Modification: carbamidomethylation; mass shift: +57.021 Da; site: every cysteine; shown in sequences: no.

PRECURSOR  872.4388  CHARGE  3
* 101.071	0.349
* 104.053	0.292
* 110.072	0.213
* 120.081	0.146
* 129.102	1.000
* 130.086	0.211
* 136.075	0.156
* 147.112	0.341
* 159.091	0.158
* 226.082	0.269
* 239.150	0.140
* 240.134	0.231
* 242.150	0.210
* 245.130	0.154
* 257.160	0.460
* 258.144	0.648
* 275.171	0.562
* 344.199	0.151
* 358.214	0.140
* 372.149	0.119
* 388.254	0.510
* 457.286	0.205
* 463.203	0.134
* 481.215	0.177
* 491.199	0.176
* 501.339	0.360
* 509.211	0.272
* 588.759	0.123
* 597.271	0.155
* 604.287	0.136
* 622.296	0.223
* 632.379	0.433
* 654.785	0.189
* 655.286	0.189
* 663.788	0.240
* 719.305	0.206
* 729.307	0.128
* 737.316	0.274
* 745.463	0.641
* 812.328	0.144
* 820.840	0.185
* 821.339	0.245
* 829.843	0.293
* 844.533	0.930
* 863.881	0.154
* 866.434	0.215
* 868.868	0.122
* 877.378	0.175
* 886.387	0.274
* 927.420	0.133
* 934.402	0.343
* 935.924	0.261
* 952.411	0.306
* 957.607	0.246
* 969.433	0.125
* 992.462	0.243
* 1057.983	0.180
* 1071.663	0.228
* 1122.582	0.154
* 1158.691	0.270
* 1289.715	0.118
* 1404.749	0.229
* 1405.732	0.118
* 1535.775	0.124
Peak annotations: {"147.112": "y1+", "275.171": "y2+", "388.254": "y3+", "501.339": "y4+", "632.379": "y5+", "745.463": "y6+", "844.533": "y7+", "957.607": "y8+", "1071.663": "y9+", "1158.691": "y10+", "1289.715": "y11+", "1404.749": "y12+", "1535.775": "y13+", "1122.582": "y19++", "372.149": "b3+", "509.211": "b4+", "622.296": "b5+", "737.316": "b6+", "952.411": "b8+", "663.788": "b11++", "729.307": "b12++", "829.843": "b14++", "886.387": "b15++", "935.924": "b16++", "992.462": "b17++", "1057.983": "b18++", "129.102": "y1-H2O+", "130.086": "y1-NH3+", "257.160": "y2-H2O+", "258.144": "y2-NH3+", "226.082": "b2-H2O+", "491.199": "b4-H2O+", "604.287": "b5-H2O+", "719.305": "b6-H2O+", "934.402": "b8-H2O+", "597.271": "b10-H2O++", "654.785": "b11-H2O++", "655.286": "b11-NH3++", "820.840": "b14-H2O++", "821.339": "b14-NH3++", "877.378": "b15-H2O++", "927.420": "b16-NH3++", "481.215": "a4+", "866.434": "precursor-H2O+++", "242.150": "int(IQ)", "245.130": "int(LM)", "344.199": "int(VLM)", "358.214": "int(LML)", "457.286": "int(IVLM)", "101.071": "imm. Q", "104.053": "imm. M", "110.072": "imm. H"}
Assignment: ENQHLDSQKMDMSNIVLMLIQK
Probability: 99%
Not ruled out: none close
Mods: none; Formula: C110H187N31O36S3; Error: +1.1 ppm; Explained intensity: 89%; Bonds covered: 18 of 21; Source protein: A-kinase anchor protein 4 (AKAP4, Q5JQC9); Taxon: Homo sapiens; Neutral mass: 2614.295 Da

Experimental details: Sample source (organism): Homo sapiens. Conditions of this sample: material: ejaculated spermatozoa. The proteins had been digested by trypsin. Note that fragmentation was by HCD.